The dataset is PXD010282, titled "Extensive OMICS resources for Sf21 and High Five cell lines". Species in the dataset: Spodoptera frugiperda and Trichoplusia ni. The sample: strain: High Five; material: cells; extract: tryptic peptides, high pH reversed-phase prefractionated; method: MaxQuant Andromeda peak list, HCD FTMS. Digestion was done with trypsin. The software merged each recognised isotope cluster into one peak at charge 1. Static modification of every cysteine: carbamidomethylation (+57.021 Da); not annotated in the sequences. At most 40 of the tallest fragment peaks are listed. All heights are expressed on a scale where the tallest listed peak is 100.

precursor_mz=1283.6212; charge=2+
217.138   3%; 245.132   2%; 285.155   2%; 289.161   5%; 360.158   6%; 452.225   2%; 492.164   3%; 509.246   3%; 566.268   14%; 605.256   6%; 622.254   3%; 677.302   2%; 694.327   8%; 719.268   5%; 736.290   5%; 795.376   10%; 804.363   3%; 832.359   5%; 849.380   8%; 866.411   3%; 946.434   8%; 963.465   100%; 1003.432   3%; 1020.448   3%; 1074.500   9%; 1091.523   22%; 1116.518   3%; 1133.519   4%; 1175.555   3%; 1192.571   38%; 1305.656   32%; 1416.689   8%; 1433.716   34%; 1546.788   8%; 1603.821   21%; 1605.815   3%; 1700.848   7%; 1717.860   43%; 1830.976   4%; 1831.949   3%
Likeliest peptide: MLDFN[Deamidated]NINGLQLTQPATQGGYGGR
Confidence: 95%
Competing matches: n/a
Formula: C110H172N32O37S
Explained intensity: 92%
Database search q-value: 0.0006
Residues whose order the peaks leave open: M1-L2, F4-N5, G22-R24
Fragment assignments: 217.138 = a2, 245.132 = b2, 285.155 = internal-ING, 289.161 = y3, 360.158 = b3, 452.225 = y4, 509.246 = y5, 566.268 = y6, 622.254 = b5, 677.302 = y7-NH3, 694.327 = y7, 719.268 = b6-NH3, 736.290 = b6, 795.376 = y8, 832.359 = b7-NH3, 849.380 = b7, 866.411 = y9, 946.434 = y10-NH3, 963.465 = y10, 1020.448 = b9, 1074.500 = y11-NH3, 1091.523 = y11, 1133.519 = b10, 1192.571 = y12, 1305.656 = y13, 1416.689 = y14-NH3, 1433.716 = y14, 1546.788 = y15, 1603.821 = y16, 1717.860 = y17